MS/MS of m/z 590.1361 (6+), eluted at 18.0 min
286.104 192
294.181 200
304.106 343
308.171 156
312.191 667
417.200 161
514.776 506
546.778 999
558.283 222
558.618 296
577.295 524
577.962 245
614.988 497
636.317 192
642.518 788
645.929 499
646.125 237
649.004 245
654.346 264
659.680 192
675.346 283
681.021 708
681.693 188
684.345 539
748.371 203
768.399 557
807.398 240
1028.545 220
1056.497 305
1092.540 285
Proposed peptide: TPLPTLNERDTEQPTLGHLDSKPSSK[Carbamidomethyl]SNM[Oxidation]IR, probability 0.35
Peak assignments: 294.18 is b3-18, 308.17 is LGH internal, 312.19 is b3, 514.78 is y9-64^2, 546.78 is y9^2, 558.28 is y14^3, 558.62 is y14^3 M+1, 577.30 is y15^3, 614.99 is y16^3, 636.32 is y5, 654.35 is y11^2, 675.35 is b12-18^2, 681.02 is y18^3, 684.35 is b12^2, 748.37 is b13^2, 768.40 is y13^2, 1028.55 is y9-64, 1092.54 is y9

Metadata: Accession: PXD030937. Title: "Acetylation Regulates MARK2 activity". Sample: Homo sapiens. Experimental condition: strain: 293A; material: immunopurified MARK2 gel band from transfected cells; genotype: MARK2-K82R (kinase inactive) overexpression. The protease used was trypsin. Spectra were recorded on Q Exactive HF using HCD fragmentation.